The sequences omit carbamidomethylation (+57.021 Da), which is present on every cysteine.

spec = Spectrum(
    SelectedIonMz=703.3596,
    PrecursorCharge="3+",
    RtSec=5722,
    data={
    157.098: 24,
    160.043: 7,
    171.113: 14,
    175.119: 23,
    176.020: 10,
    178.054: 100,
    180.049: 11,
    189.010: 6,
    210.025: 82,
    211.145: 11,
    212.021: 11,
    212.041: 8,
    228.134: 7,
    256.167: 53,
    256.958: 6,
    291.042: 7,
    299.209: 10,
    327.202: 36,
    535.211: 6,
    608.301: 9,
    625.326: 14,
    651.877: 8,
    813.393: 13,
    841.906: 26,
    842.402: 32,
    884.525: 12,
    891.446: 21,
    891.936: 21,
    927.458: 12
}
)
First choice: GVVAVGPSAKEMEIDMYRR
Match confidence: 0.90
Mods: none; Molecular formula: C90H150N26O28S2; Theoretical neutral mass: 2107.0554 Da; Share of listed intensity explained: 45%; Bonds covered: 7 of 18; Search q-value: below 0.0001; Species: Leishmania tarentolae; Precursor neutral mass: 2107.057 Da; Order not fixed by the main ion series: G1-V2, P7-D15, M16-R18
Identified fragments: {"256.167": "b_3", "327.202": "b_4", "842.402": "y_14^2 13C", "841.906": "y_14^2", "157.098": "b_2", "175.119": "y_1", "891.446": "y_15^2", "625.326": "y_4", "813.393": "y_13^2", "299.209": "a_4", "608.301": "y_4-NH3", "228.134": "int. AVG"}

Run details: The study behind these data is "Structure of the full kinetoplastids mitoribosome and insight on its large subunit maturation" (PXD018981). Species listed for the study: Leishmania tarentolae and Trypanosoma cruzi cruzi. Protein cleavage by trypsin. Spectra from Q Exactive, fragmentation method HCD.